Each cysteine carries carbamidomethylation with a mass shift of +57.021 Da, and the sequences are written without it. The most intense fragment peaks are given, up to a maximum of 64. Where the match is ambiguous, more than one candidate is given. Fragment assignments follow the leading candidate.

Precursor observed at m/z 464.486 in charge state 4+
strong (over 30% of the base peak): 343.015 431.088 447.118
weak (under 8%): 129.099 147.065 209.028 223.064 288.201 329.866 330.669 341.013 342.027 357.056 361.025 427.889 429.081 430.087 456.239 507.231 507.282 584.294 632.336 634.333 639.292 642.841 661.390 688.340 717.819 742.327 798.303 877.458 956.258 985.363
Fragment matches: y6 (661.390) | y8 2+ +SY (456.239) | y11 2+ +AAN (584.294) | b6 (688.340) | b7-NH3 (742.327) | b10-H2O 2+ (507.231)
Candidates, best first:
- SKESQQAANSYLDSAKK (prob. 60%)
Neutral mass: 1853.915 Da

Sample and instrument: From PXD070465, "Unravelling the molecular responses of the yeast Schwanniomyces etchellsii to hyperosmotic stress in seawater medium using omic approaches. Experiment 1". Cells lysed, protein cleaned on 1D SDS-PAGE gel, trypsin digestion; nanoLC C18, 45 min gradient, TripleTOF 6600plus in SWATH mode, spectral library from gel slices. Sample details: organism: Schwanniomyces etchellsii; strain: CECT 11406; material: yeast cells. The enzyme used for digestion was trypsin. Spectra were acquired on TripleTOF 6600+.